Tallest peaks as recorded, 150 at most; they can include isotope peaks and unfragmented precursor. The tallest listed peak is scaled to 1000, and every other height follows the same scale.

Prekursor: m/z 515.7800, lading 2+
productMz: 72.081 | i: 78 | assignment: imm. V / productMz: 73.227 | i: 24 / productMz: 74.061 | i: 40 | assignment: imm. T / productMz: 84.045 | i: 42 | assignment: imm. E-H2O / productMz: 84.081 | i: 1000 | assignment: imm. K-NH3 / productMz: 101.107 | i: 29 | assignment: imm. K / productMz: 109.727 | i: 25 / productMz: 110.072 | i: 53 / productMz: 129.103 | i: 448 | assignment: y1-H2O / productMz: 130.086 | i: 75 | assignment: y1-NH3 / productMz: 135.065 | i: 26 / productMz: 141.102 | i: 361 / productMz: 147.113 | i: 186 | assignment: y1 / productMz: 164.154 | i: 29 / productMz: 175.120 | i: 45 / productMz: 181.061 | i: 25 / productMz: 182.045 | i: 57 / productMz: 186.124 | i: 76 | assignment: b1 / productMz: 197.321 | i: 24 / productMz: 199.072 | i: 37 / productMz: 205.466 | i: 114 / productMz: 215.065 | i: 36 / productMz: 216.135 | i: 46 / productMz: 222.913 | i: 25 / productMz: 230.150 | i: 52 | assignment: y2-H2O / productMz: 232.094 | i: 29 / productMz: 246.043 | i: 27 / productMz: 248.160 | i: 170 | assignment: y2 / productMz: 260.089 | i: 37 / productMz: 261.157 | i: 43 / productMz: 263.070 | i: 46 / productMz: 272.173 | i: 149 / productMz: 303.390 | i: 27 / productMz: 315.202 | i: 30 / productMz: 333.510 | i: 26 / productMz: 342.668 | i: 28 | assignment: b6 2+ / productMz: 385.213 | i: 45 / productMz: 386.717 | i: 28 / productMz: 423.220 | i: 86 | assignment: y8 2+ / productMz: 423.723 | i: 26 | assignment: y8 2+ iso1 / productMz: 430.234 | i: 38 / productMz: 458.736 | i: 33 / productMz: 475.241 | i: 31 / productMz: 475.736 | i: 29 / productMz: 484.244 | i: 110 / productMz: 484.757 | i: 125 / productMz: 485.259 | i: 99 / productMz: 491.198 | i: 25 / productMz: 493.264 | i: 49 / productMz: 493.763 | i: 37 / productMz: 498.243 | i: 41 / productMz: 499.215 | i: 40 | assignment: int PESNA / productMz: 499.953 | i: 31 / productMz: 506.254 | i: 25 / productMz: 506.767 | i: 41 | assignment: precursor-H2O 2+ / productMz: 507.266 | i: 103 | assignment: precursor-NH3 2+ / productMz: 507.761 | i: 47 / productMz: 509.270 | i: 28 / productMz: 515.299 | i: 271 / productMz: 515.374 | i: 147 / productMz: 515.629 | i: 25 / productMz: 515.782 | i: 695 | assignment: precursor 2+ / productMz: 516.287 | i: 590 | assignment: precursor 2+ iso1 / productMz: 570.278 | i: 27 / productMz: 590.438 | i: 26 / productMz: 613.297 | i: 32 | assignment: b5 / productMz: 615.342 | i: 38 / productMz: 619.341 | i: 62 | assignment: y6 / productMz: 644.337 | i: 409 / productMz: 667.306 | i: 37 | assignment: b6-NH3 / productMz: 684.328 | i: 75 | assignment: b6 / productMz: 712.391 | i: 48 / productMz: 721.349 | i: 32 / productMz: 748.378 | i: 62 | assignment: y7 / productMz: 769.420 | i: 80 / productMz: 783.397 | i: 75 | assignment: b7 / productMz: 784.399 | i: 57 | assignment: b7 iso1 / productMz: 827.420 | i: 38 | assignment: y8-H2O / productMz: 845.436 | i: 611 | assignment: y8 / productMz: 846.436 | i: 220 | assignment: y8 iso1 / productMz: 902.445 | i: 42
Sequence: [+57.0215]-KPESNAVTK
Match confidence: 90%
Modified residues: carbamidomethylation on the N-terminus
Formula: C43H75N13O16
Precursor error: -0.0 ppm
Matched intensity: 61%
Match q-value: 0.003
Precursor neutral mass: 1029.545 Da
Order taken from the database: S4-N5

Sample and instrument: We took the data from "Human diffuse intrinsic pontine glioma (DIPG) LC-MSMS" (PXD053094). The analysed material came from Homo sapiens. Sample details: material: anti-Flag immunoprecipitate from whole-cell lysate; extract: Flag affinity pull-down, SDS-PAGE gel bands. Digestion protease: trypsin. Acquisition: HCD on Q Exactive HF.